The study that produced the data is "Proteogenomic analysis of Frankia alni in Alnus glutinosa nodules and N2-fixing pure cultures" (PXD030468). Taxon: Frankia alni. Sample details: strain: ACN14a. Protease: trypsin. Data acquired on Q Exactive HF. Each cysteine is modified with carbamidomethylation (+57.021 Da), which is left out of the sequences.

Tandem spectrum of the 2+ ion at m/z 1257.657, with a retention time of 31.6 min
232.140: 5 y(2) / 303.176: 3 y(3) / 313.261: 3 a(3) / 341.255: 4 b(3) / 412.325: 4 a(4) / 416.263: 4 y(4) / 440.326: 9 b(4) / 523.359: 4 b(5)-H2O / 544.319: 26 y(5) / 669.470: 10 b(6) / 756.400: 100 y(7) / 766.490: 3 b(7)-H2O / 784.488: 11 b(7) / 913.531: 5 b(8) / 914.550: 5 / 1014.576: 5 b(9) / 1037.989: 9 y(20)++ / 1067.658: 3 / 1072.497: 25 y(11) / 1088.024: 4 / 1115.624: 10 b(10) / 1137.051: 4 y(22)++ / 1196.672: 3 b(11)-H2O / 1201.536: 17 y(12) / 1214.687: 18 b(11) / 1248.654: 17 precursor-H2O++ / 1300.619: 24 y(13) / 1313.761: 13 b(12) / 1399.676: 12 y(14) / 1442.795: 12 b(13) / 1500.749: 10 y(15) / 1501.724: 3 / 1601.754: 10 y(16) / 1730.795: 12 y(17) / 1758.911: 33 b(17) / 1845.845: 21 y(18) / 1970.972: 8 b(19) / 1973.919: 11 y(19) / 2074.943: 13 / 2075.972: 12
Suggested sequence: KIVVTKDETTVVEGSGDPDQIAGR
Estimated confidence: 99%
Modifications: none; Elemental formula: C106H180N30O40; Explained intensity: 92%; Bond coverage: 17 of 23; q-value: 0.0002; Precursor neutral mass: 2513.299 Da